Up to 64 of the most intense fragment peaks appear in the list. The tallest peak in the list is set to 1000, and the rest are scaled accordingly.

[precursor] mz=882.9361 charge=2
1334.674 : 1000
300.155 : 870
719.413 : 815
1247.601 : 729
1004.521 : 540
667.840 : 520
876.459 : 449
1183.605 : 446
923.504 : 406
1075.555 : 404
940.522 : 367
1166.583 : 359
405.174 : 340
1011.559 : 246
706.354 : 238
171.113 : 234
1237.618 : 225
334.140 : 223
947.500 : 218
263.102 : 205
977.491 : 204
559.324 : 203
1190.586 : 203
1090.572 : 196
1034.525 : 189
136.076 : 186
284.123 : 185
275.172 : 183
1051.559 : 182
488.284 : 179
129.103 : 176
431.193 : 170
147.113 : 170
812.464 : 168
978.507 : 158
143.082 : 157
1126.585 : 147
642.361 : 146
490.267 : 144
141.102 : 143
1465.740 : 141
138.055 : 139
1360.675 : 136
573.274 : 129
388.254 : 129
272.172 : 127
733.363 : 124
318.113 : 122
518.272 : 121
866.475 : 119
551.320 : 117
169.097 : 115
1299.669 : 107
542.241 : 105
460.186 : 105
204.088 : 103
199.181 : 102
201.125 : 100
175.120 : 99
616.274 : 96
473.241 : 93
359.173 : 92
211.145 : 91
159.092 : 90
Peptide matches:
* AAFDLGDAGAGIM(ox)ANNLK (confidence 0.99)
PTMs: oxidation on M13
Calculated monoisotopic mass: 1763.8512 Da
Share of listed intensity explained: 39%
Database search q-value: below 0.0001
Organism: Sordaria macrospora
Order not fixed by the main ion series: F3-D4, G11-I12, N15-L17
Marked peaks: y1-H2O = 129.103, b2 = 143.082, y1 = 147.113, internal AFD = 334.140, b4 = 405.174, y4 = 488.284, y5 = 559.324, y6-CH4SO = 642.361, y6 = 706.354, y8-CH4SO = 812.464, y8 = 876.459, y10-CH4SO = 940.522, y9 = 947.500, y10 = 1004.521, y11-CH4SO = 1011.559, y11 = 1075.555, y12-CH4SO = 1126.585, y13-CH4SO = 1183.605, y12 = 1190.586, y13 = 1247.601, y14 = 1360.675

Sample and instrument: The sample is from Sordaria macrospora. The sample: strain: R19027 (wild type); genotype: wild type; genome: PRJNA391581; material: mycelium; time: 7 days; medium: BMM liquid medium; method: trypsin digestion, pH 8. Proteolysis: trypsin.